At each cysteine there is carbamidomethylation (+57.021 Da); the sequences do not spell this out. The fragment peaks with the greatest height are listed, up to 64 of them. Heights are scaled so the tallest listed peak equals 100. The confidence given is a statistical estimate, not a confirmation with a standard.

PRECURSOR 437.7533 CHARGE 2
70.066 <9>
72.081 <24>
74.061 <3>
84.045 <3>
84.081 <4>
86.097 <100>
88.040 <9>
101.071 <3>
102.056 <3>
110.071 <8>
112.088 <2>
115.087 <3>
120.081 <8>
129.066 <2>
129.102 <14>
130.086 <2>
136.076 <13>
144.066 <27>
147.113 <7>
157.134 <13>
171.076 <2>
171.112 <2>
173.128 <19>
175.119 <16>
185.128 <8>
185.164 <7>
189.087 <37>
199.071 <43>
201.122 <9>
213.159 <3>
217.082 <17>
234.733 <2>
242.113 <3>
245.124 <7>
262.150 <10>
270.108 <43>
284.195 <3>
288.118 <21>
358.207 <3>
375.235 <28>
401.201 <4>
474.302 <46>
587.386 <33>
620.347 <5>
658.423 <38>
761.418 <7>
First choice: DTALVLSR, very strong, 99%
Mods: none
Elemental formula: C37H67N11O13
Monoisotopic mass: 873.4920 Da
Share of listed intensity explained: 81%
Cleavages seen: 6 of 7
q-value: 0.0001
Measured neutral mass: 873.492 Da
Residues whose order the peaks leave open: D1-T2
Matched peaks: 72.08 -> imm V, 74.06 -> imm T, 86.10 -> imm L/I, 88.04 -> a1+, 112.09 -> imm R-NH3, 157.13 -> internal AL-CO, 173.13 -> internal LS-CO, 175.12 -> y1+, 185.13 -> internal AL, 185.16 -> internal LV-CO, 189.09 -> a2+, 199.07 -> b2-H2O+, 201.12 -> internal LS, 213.16 -> internal LV, 217.08 -> b2+, 245.12 -> y2-NH3+, 262.15 -> y2+, 270.11 -> b3-H2O+, 284.20 -> internal ALV, 288.12 -> b3+, 358.21 -> y3-NH3+, 375.24 -> y3+, 401.20 -> b4+, 474.30 -> y4+, 587.39 -> y5+, 658.42 -> y6+

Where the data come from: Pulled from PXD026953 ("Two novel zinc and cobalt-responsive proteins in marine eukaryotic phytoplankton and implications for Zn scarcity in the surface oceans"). Sample details: organism: Thalassiosira pseudonana; strain: CCMP1335; material: whole cells; treatment: zinc added (no cobalt); time: log phase; medium: EDTA-buffered trace metal seawater medium. Peptides were produced with trypsin as the protease. Spectra from Q Exactive.